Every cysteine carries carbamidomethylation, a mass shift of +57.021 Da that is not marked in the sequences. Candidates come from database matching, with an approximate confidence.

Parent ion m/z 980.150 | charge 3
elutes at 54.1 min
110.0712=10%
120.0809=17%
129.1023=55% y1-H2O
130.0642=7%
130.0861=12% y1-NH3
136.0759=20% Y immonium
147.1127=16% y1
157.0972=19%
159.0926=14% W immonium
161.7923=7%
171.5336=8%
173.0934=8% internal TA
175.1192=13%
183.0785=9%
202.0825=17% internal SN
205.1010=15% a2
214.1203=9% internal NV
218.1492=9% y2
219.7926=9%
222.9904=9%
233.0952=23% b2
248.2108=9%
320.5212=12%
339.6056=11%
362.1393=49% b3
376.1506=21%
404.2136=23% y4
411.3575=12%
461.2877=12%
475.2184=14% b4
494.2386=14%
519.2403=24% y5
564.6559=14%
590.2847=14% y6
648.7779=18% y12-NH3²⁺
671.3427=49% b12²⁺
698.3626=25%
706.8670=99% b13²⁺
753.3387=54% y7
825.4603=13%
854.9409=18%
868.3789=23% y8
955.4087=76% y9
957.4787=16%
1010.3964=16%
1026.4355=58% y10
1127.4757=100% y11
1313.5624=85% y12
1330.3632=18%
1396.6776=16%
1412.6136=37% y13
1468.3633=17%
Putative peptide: TMELKPLNVSNNALVWTASDYADGEAK at M+1
Confidence in the match: probable, 90%
PTMs: none
Monoisotopic mass: 2936.4226 Da
Bonds covered: 17 of 26
From protein: E3 SUMO-protein ligase RanBP2 (RANBP2, P49792)
Residues: 2990-3016
Protein's organism: Homo sapiens
Order not shown by the fragments: T1-M2, K5-N12, G24-E25

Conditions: Source organism: Homo sapiens. The protein sample was treated with trypsin for digestion. Fragment ions were generated by HCD.